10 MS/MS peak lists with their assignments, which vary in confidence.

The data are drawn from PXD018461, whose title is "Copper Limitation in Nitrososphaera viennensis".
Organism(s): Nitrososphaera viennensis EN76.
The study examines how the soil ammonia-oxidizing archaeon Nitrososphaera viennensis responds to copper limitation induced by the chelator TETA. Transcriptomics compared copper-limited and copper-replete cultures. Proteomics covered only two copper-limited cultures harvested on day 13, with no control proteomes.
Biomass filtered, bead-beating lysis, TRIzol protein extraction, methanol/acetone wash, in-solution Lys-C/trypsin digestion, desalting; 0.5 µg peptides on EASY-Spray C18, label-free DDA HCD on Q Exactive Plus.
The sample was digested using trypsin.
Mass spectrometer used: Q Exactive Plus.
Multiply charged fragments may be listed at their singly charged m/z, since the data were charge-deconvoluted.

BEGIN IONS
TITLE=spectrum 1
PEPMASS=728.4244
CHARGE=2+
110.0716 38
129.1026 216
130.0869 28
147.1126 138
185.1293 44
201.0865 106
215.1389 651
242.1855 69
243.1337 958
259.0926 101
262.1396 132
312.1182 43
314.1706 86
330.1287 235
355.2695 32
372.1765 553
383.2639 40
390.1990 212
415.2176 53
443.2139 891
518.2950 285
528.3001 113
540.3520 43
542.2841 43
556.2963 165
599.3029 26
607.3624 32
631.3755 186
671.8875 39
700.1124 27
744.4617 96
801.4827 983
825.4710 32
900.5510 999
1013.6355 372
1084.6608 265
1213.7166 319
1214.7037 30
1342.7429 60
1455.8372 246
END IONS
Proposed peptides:
- IEEAIVGLLKQDK (high)
Theoretical neutral mass: 1454.8344 Da
Fragment annotation: y1-H2O = 129.1026; y1-NH3 = 130.0869; y1 = 147.1126; internal AI = 185.1293; internal EA = 201.0865; a2 = 215.1389; internal LK = 242.1855; b2 = 243.1337; internal EE = 259.0926; y2 = 262.1396; internal EEA-H2O = 312.1182; internal EAI = 314.1706; internal EEA = 330.1287; internal LLK = 355.2695; b3 = 372.1765; internal IVGL = 383.2639; y3 = 390.1990; a4 = 415.2176; b4 = 443.2139; y4 = 518.2950; a5 = 528.3001; b5 = 556.2963; y11++ = 607.3624; y5 = 631.3755; y12++ = 671.8875; y6 = 744.4617; y7 = 801.4827; b8 = 825.4710; y8 = 900.5510; y9 = 1013.6355; y11 = 1213.7166; precursor = 1455.8372

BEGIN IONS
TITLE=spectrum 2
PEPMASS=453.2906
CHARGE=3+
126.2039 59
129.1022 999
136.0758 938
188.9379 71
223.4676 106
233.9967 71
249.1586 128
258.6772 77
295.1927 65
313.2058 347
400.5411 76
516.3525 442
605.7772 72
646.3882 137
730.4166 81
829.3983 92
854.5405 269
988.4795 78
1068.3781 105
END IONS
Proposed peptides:
- YLKVPGAILQKK (low)
Fragment annotation: y1-H2O = 129.1022; immonium Y = 136.0758; a2 = 249.1586; y4++ = 258.6772; y4 = 516.3525; y8 = 854.5405

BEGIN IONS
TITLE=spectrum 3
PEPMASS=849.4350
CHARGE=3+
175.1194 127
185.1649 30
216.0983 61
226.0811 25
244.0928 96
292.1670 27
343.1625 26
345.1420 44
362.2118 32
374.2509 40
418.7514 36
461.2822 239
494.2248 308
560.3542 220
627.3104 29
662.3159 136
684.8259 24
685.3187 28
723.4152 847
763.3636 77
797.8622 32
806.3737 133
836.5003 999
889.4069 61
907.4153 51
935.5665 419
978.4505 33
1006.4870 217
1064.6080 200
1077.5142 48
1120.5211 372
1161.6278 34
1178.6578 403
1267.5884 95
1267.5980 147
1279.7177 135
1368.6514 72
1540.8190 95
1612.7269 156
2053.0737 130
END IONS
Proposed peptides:
- KYSDPATGSVNFTNEVIYVSAKR (high)
Theoretical neutral mass: 2545.2813 Da
Fragment annotation: y1 = 175.1194; internal TN = 216.0983; internal NE-H2O = 226.0811; internal NE = 244.0928; b2 = 292.1670; internal NEV = 343.1625; internal TNE = 345.1420; y6++ = 362.2118; y3 = 374.2509; y7++ = 418.7514; y4 = 461.2822; b4 = 494.2248; y5 = 560.3542; b6 = 662.3159; b13++ = 684.8259; y6 = 723.4152; b7 = 763.3636; b15-NH3++ = 797.8622; b15++ = 806.3737; y7 = 836.5003; b9-H2O = 889.4069; b9 = 907.4153; y8 = 935.5665; b10 = 1006.4870; y9 = 1064.6080; b11 = 1120.5211; y10-NH3 = 1161.6278; y10 = 1178.6578; b12 = 1267.5980; y11 = 1279.7177; b13 = 1368.6514; y13 = 1540.8190; y19 = 2053.0737

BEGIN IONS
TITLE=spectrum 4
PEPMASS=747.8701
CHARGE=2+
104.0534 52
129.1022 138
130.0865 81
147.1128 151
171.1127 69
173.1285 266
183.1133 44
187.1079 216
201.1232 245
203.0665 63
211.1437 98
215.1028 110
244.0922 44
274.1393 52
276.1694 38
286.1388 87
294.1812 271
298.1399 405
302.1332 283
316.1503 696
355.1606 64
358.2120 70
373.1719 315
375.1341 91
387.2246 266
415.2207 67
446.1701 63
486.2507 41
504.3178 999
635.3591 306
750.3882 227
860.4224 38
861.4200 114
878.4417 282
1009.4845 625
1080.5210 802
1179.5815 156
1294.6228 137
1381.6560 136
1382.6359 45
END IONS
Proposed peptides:
- ISDVAMQDMPLFK (high)
Theoretical neutral mass: 1493.7258 Da
Fragment annotation: immonium M = 104.0534; y1-H2O = 129.1022; y1-NH3 = 130.0865; y1 = 147.1128; internal VA = 171.1127; a2 = 173.1285; b2-H2O = 183.1133; internal DV-CO = 187.1079; b2 = 201.1232; internal SD = 203.0665; internal PL = 211.1437; internal DV = 215.1028; internal QD = 244.0922; y2-H2O = 276.1694; internal DVA = 286.1388; y2 = 294.1812; b3-H2O = 298.1399; internal SDV = 302.1332; b3 = 316.1503; internal PLF = 358.2120; internal SDVA = 373.1719; internal MQD = 375.1341; a4 = 387.2246; b4 = 415.2207; internal AMQD = 446.1701; b5 = 486.2507; y4 = 504.3178; y5 = 635.3591; y6 = 750.3882; y7-NH3 = 861.4200; y7 = 878.4417; y8 = 1009.4845; y9 = 1080.5210; y10 = 1179.5815; y11 = 1294.6228; y12 = 1381.6560

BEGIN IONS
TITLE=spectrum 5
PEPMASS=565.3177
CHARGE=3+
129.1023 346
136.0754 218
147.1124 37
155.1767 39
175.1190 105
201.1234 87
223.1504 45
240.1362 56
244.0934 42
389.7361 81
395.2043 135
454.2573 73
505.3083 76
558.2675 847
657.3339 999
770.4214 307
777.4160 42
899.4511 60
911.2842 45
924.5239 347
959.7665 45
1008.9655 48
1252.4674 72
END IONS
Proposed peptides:
- KSRVPLNELVYYGR (fairly high)
Theoretical neutral mass: 1692.9311 Da
Fragment annotation: immonium Y = 136.0754; y1 = 175.1190; internal NE = 244.0934; b7-NH3++ = 389.7361; y3 = 395.2043; b8-NH3++ = 454.2573; y4 = 558.2675; y5 = 657.3339; y6 = 770.4214; y7 = 899.4511; b8 = 924.5239

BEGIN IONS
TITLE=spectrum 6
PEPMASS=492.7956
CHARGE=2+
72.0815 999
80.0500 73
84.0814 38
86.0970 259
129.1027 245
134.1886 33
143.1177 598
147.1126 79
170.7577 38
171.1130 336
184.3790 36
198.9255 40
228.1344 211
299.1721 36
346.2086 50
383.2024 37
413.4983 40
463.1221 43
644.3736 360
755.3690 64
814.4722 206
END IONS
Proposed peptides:
- VAGIAQVAGAK (high)
Theoretical neutral mass: 983.5764 Da
Fragment annotation: immonium V = 72.0815; immonium K-NH3 = 84.0814; immonium L/I = 86.0970; y1-H2O = 129.1027; a2 = 143.1177; y1 = 147.1126; b2 = 171.1130; b3 = 228.1344; internal AQV = 299.1721; y4 = 346.2086; y7 = 644.3736; y9 = 814.4722

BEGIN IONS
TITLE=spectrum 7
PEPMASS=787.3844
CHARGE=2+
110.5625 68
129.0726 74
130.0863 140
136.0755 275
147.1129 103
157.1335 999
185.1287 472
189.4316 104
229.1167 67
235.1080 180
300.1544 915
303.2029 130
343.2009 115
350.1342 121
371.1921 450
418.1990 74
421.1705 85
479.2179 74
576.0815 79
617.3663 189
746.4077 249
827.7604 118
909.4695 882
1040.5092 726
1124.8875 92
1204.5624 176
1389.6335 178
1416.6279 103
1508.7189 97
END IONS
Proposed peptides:
- ALDAYMYEGKEGVK (high)
Theoretical neutral mass: 1572.7494 Da
Fragment annotation: y1-NH3 = 130.0863; immonium Y = 136.0755; y1 = 147.1129; a2 = 157.1335; b2 = 185.1287; internal LD = 229.1167; internal AY = 235.1080; b3 = 300.1544; y3 = 303.2029; a4 = 343.2009; internal DAY = 350.1342; b4 = 371.1921; y6 = 617.3663; y7 = 746.4077; y8 = 909.4695; y9 = 1040.5092; y12 = 1389.6335

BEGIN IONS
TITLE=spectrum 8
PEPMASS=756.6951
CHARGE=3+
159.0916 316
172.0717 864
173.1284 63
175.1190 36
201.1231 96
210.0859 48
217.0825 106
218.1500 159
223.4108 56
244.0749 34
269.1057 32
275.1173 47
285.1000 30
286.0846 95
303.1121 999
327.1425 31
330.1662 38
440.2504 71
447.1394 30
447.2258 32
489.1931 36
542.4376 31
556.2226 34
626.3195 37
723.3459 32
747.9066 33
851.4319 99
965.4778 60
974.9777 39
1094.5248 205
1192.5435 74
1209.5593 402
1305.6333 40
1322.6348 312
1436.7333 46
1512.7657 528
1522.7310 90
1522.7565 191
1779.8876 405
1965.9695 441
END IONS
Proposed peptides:
- NGMWGTVSLIDENGSFRGEAK (high)
Theoretical neutral mass: 2267.0641 Da
Fragment annotation: immonium W = 159.0916; b2 = 172.0717; y2-NH3 = 201.1231; y2 = 218.1500; a3 = 275.1173; b3-H2O = 285.1000; b3-NH3 = 286.0846; b3 = 303.1121; y3-NH3 = 330.1662; b4 = 489.1931; y8 = 851.4319; y9 = 965.4778; y18-NH3++ = 974.9777; y10 = 1094.5248; y11 = 1209.5593; y12 = 1322.6348; y14 = 1522.7565; y17 = 1779.8876; y18 = 1965.9695

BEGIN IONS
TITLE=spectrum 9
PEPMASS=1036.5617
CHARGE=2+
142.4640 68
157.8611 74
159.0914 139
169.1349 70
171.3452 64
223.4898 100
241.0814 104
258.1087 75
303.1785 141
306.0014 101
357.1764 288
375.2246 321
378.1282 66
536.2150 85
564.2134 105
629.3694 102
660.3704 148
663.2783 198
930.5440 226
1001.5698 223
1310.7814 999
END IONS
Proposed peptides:
- QEVFSGNPVLASTIVQVQR (fairly high)
Theoretical neutral mass: 2071.1062 Da
Fragment annotation: b2-NH3 = 241.0814; b2 = 258.1087; y2 = 303.1785; b3 = 357.1764; y5 = 629.3694; y8 = 930.5440; y9 = 1001.5698; y12 = 1310.7814

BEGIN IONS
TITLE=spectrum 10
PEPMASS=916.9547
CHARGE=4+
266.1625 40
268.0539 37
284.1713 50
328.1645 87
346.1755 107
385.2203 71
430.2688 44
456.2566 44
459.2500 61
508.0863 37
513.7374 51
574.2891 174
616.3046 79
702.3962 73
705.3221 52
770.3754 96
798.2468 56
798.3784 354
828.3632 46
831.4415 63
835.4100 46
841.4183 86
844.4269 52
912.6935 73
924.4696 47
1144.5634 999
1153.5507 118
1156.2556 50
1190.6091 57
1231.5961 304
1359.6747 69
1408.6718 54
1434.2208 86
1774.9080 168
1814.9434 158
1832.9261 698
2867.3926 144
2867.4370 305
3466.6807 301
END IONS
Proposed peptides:
- PTFLDSHPMGPVEEEALKQAQKSPTDEFGITHK (fairly high)
Theoretical neutral mass: 3663.7879 Da
Fragment annotation: y2-H2O = 266.1625; y2 = 284.1713; b3-H2O = 328.1645; b3 = 346.1755; y3 = 385.2203; internal KQAQ = 456.2566; b9++ = 513.7374; b5 = 574.2891; y11++ = 616.3046; y6 = 702.3962; b7 = 798.3784; y7 = 831.4415; y15-NH3++ = 835.4100; precursor-NH3++++ = 912.6935; y10 = 1144.5634; b21++ = 1153.5507; y31+++ = 1156.2556; y11 = 1231.5961; y12 = 1359.6747; b13 = 1408.6718; y26++ = 1434.2208; y16 = 1814.9434; y26 = 2867.4370; y31 = 3466.6807